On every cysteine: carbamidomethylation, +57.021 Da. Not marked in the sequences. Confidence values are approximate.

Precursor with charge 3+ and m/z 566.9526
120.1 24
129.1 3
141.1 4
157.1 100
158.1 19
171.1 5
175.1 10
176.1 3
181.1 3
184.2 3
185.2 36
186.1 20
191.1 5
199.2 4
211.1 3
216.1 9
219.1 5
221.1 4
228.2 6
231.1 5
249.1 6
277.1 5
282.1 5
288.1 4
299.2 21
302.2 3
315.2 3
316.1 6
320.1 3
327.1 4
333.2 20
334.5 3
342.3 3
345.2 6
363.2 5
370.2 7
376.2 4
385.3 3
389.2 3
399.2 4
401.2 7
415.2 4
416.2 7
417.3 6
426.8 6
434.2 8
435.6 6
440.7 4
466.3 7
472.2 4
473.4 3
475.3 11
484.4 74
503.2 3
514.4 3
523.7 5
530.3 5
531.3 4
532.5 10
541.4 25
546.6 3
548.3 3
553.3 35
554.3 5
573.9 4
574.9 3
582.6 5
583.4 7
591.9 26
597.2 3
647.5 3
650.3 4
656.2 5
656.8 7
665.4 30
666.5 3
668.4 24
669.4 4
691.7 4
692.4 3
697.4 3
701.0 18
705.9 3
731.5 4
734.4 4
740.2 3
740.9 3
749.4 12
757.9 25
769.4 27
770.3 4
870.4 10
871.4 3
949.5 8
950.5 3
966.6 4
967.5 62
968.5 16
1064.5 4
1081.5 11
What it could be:
1. ALNAFTNPTTN[Deamidated]SYKR	0.50
2. AINAFTNPTTN[Deamidated]SYKR	0.50
Precursor neutral mass: 1697.836 Da
Peak annotations (first sequence):
* 175.1 = y1
* 466.3 = y3
* 553.3 = y4
* 668.4 = y5
* 769.4 = y6
* 870.4 = y7
* 967.5 = y8
* 484.4 = y8++
* 1081.5 = y9
* 541.4 = y9++
* 591.9 = y10++
* 665.4 = y11++
* 701.0 = y12++
* 757.9 = y13++
* 185.2 = b2
* 299.2 = b3
* 370.2 = b4
* 650.3 = y5-H2O
* 475.3 = y8-H2O++
* 532.5 = y9-H2O++
* 282.1 = b3-NH3
* 157.1 = a2 or y1-H2O
* 749.4 = y13-NH3++ or y13-H2O++
* 120.1 = Imm-F
* 554.3 = y4 isotope
* 669.4 = y5 isotope
* 770.3 = y6 isotope
* 871.4 = y7 isotope
* 968.5 = y8 isotope

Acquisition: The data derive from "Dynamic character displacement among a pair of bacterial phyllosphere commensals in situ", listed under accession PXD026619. The study covers Rhizobium sp. Leaf68 and Sphingomonas sp. Leaf257. Proteins were subjected to digestion with trypsin. Instrument: Orbitrap Fusion, HCD. Fragment masses are of low resolution, good to about 0.5 m/z.